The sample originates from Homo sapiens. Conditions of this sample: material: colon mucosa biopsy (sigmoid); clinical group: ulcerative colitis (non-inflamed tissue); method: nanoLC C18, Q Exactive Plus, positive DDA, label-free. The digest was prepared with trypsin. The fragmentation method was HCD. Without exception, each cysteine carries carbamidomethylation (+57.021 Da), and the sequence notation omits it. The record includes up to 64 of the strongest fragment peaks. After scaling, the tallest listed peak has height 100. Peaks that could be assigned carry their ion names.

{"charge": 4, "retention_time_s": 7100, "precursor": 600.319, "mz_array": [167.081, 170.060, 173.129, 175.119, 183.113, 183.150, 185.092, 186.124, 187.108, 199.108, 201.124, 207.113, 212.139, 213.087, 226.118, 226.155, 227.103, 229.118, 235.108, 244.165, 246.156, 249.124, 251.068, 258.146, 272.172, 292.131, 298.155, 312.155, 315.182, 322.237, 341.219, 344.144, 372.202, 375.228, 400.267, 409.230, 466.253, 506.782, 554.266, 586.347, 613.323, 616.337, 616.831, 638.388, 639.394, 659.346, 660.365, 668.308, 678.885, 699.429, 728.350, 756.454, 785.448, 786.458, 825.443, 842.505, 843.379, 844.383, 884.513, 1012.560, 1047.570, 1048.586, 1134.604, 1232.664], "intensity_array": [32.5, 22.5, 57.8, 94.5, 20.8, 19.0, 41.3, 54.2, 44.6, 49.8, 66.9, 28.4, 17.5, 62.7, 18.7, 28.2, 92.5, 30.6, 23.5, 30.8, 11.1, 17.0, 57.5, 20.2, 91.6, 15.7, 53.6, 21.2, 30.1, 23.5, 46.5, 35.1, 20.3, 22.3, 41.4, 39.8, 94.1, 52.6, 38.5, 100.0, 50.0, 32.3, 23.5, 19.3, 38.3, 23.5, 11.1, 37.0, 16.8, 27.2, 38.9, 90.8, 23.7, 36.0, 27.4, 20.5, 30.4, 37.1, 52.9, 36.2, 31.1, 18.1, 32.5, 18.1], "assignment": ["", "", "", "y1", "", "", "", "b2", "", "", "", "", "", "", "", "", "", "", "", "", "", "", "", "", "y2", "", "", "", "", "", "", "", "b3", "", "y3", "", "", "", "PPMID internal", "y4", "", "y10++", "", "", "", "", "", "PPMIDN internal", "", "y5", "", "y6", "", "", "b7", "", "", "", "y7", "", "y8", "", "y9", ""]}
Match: GKWKPPMIDNPSYQGIWKPR, probability 0.99
PTMs: none
Theoretical neutral mass: 2397.2416 Da
Cleavages seen: 13 of 19
Protein match: Calnexin (CANX, P27824)
Location: 381-400
Taxon: Homo sapiens
Order not shown by the fragments: G1-K2, K4-M7, I8-N10